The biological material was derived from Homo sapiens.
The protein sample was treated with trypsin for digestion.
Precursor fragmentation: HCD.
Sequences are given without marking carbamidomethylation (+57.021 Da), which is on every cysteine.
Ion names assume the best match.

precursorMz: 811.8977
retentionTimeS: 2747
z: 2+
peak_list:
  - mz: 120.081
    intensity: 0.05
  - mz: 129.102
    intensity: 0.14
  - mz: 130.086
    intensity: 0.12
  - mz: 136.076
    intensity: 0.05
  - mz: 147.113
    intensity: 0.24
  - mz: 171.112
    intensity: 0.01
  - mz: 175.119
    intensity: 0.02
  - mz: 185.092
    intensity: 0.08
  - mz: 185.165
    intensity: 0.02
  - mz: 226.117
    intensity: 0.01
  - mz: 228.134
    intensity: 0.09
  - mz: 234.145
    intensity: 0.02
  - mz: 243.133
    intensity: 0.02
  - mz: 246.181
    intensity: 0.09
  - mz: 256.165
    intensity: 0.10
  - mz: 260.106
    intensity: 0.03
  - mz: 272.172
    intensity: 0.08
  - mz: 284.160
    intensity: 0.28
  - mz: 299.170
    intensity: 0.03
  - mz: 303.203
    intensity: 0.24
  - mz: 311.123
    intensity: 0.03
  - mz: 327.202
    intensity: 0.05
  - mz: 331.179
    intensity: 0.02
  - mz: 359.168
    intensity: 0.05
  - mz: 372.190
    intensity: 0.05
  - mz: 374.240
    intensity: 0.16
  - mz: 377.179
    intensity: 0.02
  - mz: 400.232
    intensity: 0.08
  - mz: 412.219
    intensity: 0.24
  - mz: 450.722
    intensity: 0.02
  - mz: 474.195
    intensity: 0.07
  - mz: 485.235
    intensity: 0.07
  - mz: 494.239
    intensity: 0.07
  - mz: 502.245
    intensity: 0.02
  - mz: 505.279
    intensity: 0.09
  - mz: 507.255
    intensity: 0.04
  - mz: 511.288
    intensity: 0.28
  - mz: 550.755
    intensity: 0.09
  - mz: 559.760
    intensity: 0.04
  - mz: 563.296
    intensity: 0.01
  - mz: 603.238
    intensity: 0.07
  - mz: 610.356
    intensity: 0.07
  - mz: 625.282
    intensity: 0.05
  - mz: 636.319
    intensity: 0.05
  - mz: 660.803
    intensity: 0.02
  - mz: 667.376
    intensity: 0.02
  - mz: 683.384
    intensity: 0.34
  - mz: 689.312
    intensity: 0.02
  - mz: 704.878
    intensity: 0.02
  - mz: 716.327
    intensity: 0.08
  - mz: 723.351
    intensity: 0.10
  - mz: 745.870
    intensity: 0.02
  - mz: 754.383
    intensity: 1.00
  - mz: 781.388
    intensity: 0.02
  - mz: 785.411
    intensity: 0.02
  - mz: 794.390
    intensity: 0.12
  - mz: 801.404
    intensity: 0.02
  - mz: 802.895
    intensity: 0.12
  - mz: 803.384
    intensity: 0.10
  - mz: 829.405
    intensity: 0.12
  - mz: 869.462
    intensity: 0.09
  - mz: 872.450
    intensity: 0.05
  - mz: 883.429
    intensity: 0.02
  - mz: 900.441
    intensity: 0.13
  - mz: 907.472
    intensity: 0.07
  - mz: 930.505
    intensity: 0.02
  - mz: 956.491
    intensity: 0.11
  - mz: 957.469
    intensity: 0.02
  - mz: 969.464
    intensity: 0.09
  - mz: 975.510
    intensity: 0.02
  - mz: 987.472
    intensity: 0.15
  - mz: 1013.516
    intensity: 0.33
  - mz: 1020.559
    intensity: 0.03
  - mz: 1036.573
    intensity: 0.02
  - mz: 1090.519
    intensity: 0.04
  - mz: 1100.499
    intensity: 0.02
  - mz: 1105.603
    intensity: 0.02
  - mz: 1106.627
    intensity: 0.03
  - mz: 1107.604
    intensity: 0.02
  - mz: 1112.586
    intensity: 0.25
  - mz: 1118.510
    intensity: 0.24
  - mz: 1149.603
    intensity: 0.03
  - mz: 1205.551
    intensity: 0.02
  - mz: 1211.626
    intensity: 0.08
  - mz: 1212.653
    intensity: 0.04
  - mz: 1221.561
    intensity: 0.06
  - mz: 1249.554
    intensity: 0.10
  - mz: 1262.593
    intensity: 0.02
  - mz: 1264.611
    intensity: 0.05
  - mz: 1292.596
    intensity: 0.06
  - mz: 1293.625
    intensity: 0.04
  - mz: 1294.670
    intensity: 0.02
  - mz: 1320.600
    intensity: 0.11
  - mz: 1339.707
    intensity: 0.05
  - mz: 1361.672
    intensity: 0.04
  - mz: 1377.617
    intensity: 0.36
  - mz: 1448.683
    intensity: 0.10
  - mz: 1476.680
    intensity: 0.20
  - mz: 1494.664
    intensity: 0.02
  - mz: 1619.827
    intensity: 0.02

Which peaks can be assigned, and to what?
y1-H2O = 129.10, y1-NH3 = 130.09, y1 = 147.11, int AGV = 228.13, int EL = 243.13, y2 = 246.18, int MAG = 260.11, y3 = 303.20, b3 = 359.17, y4 = 374.24, b8++ = 450.72, b4 = 474.20, b9-H2O++ = 485.24, b9++ = 494.24, y5 = 505.28, b10-H2O++ = 550.76, b10++ = 559.76, b5 = 603.24, b11++ = 625.28, y6 = 636.32, b12++ = 660.80, b13++ = 689.31, b6 = 716.33, y7 = 723.35, y14-NH3++ = 745.87, y14++ = 754.38, y8 = 794.39, a7 = 801.40, prec-H2O++ = 802.90, prec-NH3++ = 803.38, b7 = 829.41, a8 = 872.45, b8 = 900.44, y9 = 907.47, b9-H2O = 969.46, b9 = 987.47, y10 = 1020.56, a10 = 1090.52, b10-H2O = 1100.50, b10 = 1118.51, y11 = 1149.60, a11 = 1221.56, b11 = 1249.55, a12 = 1292.60, b12 = 1320.60, b13 = 1377.62, a14 = 1448.68, b14 = 1476.68

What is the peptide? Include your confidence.
DSRDELLASMMAGVK (99%)

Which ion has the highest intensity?
m/z 754.383, ion y14++, the last 14 residues (SRDELLASMMAGVK), charge 2+.

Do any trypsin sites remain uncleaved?
1, C-terminal to R3.

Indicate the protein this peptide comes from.
Telomere length regulation protein TEL2 homolog (TELO2, Q9Y4R8), residues 378 to 392.

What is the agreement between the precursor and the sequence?
The error is +0.3 ppm relative to the theoretical m/z of 811.8975.